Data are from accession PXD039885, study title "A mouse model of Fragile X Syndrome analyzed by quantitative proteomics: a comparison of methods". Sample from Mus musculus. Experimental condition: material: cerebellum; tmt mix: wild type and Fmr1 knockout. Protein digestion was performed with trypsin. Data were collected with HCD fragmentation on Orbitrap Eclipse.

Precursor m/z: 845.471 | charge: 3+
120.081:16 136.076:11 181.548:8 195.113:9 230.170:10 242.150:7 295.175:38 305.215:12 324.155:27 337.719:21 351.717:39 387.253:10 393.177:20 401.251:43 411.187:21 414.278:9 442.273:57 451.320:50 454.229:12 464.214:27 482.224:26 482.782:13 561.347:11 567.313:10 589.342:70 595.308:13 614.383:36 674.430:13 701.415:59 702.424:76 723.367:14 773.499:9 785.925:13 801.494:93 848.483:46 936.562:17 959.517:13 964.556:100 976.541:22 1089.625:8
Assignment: [+304.2071]-HFIVYPPESAIQFSYK[+304.2071] (confident)
Elemental formula: C110[13C]14H182N22[15N]4O30
Calculated mass: 2533.3866 Da
Share of listed intensity explained: 88%
Bond coverage: 11 of 15
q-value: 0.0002
Protein match: Rho GTPase-activating protein 21 (Arhgap21, Q6DFV3)
Residues: 72-87
Organism: Mus musculus
Observed mass: 2533.391 Da
Annotated peaks: 451.320: y1 +K[+304.2071], 614.383: y2 +Y, 701.415: y3 +S, 848.483: y4 +F, 976.541: y5 +Q, 1089.625: y6 +I, 785.925: y11++, 442.273: b1 +[+304.2071]-H, 589.342: b2 +F, 295.175: b2++, 702.424: b3 +I, 351.717: b3++, 801.494: b4 +V, 401.251: b4++, 964.556: b5 +Y, 482.782: b5++, 959.517: y5-NH3, 414.278: a1, 561.347: a2, 674.430: a3, 773.499: a4, 936.562: a5, 195.113: int. PP, 242.150: int. IQ, 324.155: int. PPE, 411.187: int. PPES, 482.224: int. PPESA, 595.308: int. PPESAI, 120.081: F immonium, 136.076: Y immonium, 305.215: intact tag